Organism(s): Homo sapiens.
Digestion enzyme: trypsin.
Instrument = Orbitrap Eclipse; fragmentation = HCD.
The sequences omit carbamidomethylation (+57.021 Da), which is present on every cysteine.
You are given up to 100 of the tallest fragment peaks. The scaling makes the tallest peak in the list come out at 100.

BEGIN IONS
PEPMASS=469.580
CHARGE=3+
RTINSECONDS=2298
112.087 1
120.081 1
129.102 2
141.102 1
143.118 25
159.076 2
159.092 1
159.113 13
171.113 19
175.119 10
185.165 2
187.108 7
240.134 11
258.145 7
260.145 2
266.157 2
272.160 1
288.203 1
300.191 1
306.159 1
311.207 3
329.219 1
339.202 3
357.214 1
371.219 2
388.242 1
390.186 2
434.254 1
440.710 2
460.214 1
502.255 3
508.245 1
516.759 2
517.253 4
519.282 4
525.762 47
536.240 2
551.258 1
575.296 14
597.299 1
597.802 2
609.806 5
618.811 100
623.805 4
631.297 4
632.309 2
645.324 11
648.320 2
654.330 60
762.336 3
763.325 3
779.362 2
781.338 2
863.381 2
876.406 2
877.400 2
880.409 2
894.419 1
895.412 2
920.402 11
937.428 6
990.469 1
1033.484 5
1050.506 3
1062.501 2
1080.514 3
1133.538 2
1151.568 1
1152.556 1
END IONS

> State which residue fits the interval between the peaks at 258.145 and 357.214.
Delta = 99.069; match: valine (V) (residue mass 99.068).

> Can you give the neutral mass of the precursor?
A neutral mass of 1405.718 Da follows from (m/z − 1.00728) × 3.

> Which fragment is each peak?
y1 at 175.119 | y3 at 388.242 | y4 at 519.282 | y4++ at 260.145 | y5 at 648.320 | y6 at 779.362 | y6++ at 390.186 | y7 at 880.409 | y7++ at 440.710 | y8 at 937.428 | y9 at 1050.506 | y9++ at 525.762 | y10++ at 575.296 | y11++ at 618.811 | y12++ at 654.330 | b2 at 171.113 | b3 at 258.145 | b4 at 357.214 | y3-NH3 at 371.219 | y4-NH3 at 502.255 | y5-NH3 at 631.297 | y6-NH3 at 762.336 | y7-NH3 at 863.381 | y8-NH3 at 920.402 | y8-H2O++ at 460.214 | y9-NH3 at 1033.484 | y9-H2O++ at 516.759 | y9-NH3++ at 517.253 | y11-H2O++ at 609.806 | y12-H2O++ at 645.324 | b3-H2O at 240.134 | b4-H2O at 339.202 | a2 at 143.118 | a4 at 329.219 | internal AS at 159.076 | internal SV-CO at 159.113 | internal SV at 187.108 | internal LGT at 272.160 | internal SVL at 300.191 | immonium R-NH3 at 112.087

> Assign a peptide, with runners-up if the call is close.
1. VASVLGTMEMGRR (prob. 99%)

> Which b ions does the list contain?
b2, b3 and b4.